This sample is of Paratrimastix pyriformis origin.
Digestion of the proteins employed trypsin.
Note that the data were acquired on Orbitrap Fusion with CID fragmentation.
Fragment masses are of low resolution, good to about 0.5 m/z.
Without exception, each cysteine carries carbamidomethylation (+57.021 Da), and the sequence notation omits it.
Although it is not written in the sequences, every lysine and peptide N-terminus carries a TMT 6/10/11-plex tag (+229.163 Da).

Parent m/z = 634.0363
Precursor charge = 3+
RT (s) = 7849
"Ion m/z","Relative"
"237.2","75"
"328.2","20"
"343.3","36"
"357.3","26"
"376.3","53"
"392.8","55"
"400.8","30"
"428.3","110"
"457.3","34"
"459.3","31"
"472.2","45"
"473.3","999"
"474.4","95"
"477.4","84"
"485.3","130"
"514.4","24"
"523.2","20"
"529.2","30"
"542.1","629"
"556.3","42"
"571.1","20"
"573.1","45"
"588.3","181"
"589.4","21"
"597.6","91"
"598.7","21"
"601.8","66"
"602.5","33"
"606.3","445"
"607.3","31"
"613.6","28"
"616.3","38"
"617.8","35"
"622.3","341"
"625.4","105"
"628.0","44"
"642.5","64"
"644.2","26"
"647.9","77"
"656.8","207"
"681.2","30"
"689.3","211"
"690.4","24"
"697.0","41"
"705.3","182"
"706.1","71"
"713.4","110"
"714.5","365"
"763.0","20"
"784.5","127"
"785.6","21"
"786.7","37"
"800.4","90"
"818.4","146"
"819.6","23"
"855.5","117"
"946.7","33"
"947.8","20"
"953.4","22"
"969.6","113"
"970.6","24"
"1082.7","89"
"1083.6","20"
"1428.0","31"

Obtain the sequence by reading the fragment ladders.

A neutral mass of 1899.087 Da follows from the precursor at m/z 634.0363 with charge 3+.

y ladder as read from the C-terminus, with water plus a proton (19.018) as the base:
y1 376.3: +357.3 = K(+229.16)
y2 473.3: +97.0 = P
y3 588.3: +115.0 = D
y4 689.3: +101.0 = T
y5 818.4: +129.1 = E
MH+ - last y ion: 1081.7 = residues not identified by this step

With a proton (1.007) as the starting point, the b ladder from the N-terminus reads:
b1 343.3: +342.3 = L/I with the terminal +229.16
b2 529.2: +185.9 = W
b3 642.5: +113.3 = L/I
b4 713.4: +70.9 = A
b5 784.5: +71.1 = A
b6 855.5: +71.0 = A
b7 969.6: +114.1 = N
b8 1082.7: +113.1 = L/I

The matching peptide is IWLAAANLETDPK; 1899.087 Da is its calculated mass. The ladders do not distinguish L from I.

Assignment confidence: firm, 99%
Assigned peaks:
mz,ion
237.2,y2 2+
343.3,b1
376.3,y1
428.3,b6 2+
457.3,y6-H2O 2+
473.3,y2
474.4,y2 13C
485.3,b7 2+
514.4,y7-H2O 2+
529.2,b2
542.1,b8 2+
588.3,y3
589.4,y3 13C
606.3,b9 2+
625.4,b3-NH3
642.5,b3
647.9,b10-H2O 2+
656.8,b10 2+
689.3,y4
690.4,y4 13C
705.3,b11-H2O 2+
713.4,b4
714.5,b11 2+
763.0,b12 2+
784.5,b5
785.6,b5 13C
800.4,y5-H2O
818.4,y5
819.6,y5 13C
855.5,b6
969.6,b7
970.6,b7 13C
1082.7,b8
1083.6,b8 13C